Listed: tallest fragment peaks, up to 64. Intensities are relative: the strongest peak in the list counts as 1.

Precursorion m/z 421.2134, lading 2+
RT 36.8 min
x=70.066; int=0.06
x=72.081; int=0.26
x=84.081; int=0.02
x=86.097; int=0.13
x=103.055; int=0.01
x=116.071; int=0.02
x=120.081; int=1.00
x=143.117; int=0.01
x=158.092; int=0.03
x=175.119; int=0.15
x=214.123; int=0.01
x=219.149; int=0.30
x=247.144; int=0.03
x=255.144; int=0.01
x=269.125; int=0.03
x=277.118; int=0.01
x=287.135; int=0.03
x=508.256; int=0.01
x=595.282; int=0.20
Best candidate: FVSGFER
ID confidence: 0.98
PTMs: none
Chemical formula: C39H56N10O11
Theoretical neutral mass: 840.4130 Da
Intensity explained: 87%
Cleavages seen: 3 of 6
Measured neutral mass: 840.412 Da
Assigned peaks: imm. V (72.081), imm. F (120.081), y1-NH3+ (158.092), y1+ (175.119), a2+ (219.149), b2+ (247.144), int. FE (277.118), y2-NH3+ (287.135), y4+ (508.256), y5+ (595.282)

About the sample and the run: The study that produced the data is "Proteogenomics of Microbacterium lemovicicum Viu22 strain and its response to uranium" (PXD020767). Species sampled: Microbacterium sp. LEw-1055. The sample: strain: Viu22. The proteins were cleaved with trypsin. Which instrument? Q Exactive HF.